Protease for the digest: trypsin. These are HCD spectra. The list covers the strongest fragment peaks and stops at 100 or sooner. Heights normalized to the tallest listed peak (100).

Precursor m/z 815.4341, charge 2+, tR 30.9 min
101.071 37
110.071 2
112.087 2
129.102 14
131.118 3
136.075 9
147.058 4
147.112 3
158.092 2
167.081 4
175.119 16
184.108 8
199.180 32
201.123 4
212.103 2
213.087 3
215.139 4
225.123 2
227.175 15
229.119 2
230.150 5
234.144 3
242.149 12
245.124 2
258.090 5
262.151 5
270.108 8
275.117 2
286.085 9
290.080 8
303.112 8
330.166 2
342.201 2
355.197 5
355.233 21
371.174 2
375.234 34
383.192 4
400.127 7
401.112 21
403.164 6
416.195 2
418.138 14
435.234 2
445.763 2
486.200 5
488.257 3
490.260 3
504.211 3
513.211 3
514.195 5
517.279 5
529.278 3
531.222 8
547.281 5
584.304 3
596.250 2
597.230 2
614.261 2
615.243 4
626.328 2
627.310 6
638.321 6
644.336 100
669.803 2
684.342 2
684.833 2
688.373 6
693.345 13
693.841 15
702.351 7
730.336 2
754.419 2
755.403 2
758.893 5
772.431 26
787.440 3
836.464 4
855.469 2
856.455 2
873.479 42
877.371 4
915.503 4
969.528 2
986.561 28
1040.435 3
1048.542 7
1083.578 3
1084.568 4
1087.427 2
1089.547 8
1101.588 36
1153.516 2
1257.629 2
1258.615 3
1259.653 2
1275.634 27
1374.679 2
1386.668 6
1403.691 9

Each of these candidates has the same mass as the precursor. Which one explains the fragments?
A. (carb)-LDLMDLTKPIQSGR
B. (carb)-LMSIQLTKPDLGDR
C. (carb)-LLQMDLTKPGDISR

C fits best. Matched b and y ions: 1 for A, 2 for B and 12 for C.

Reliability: 99%
Peak annotations: imm Q = 101.07, imm R-NH3 = 112.09, a1 = 129.10, y1-NH3 = 158.09, y1 = 175.12, int IS = 201.12, int LT = 215.14, int DL = 229.12, int TK = 230.15, int LQ = 242.15, y2-NH3 = 245.12, y2 = 262.15, int PGD = 270.11, int DLT = 330.17, y3 = 375.23, int PGDI = 383.19, y4 = 490.26, b4 = 529.28, y5 = 547.28, y6-H2O = 626.33, y6-NH3 = 627.31, y6 = 644.34, y7-H2O = 754.42, y7-NH3 = 755.40, y7 = 772.43, y8-H2O = 855.47, y8-NH3 = 856.46, y8 = 873.48, y9-NH3 = 969.53, y9 = 986.56, b9 = 1083.58, y10-NH3 = 1084.57, y10 = 1101.59